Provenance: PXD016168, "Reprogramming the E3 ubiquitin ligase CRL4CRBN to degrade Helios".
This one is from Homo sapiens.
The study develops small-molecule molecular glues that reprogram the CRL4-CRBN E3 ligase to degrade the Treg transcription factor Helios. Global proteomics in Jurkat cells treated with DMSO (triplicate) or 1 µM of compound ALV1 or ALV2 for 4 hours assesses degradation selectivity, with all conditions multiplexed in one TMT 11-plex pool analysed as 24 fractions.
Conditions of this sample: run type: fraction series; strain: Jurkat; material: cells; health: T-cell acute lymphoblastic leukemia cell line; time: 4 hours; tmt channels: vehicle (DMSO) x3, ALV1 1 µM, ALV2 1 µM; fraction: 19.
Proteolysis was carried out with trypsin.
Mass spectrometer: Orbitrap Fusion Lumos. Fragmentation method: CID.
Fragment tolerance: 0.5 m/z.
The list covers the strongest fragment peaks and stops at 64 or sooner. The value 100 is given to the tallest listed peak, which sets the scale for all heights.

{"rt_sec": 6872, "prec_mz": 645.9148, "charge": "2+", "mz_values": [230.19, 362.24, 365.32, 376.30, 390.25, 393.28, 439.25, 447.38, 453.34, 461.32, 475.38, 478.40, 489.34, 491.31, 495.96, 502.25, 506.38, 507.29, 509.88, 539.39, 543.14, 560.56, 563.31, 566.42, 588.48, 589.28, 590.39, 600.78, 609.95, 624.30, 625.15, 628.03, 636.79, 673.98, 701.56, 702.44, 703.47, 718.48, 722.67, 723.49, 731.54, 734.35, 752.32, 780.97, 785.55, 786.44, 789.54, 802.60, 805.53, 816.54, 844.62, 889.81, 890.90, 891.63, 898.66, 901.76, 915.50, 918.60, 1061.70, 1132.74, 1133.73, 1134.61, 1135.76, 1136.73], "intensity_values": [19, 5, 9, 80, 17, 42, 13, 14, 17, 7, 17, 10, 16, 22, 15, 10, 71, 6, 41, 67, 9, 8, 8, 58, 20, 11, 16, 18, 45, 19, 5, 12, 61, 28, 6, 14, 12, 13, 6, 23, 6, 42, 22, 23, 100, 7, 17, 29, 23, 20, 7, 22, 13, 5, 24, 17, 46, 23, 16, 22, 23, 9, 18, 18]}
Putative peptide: (tmt)-C(cam)VTILVK(tmt)
Confidence in the match: 0.99
Also possible: none found
Mods: a TMT 6/10/11-plex tag on the N-terminus, carbamidomethylation on C1 and a TMT 6/10/11-plex tag on K7 | Elemental formula: C53[13C]8H109N11[15N]2O14S | Theoretical neutral mass: 1289.8147 Da | Error: +0.3 ppm | Intensity explained: 32% | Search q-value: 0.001 | Source protein: Small subunit processome component 20 homolog (UTP20, O75691) | Residues: 2186-2192 | Protein's organism: Homo sapiens | Order taken from the database: none
Explained peaks:
  376.30 y1
  475.38 y2
  588.48 y3
  701.56 y4
  802.60 y5
  901.76 y6
  390.25 b1
  489.34 b2
  590.39 b3
  816.54 b5
  915.50 b6
  785.55 y5-NH3
  362.24 a1
  461.32 a2
  636.79 prec-H2O++
  786.44 y5-NH3 iso1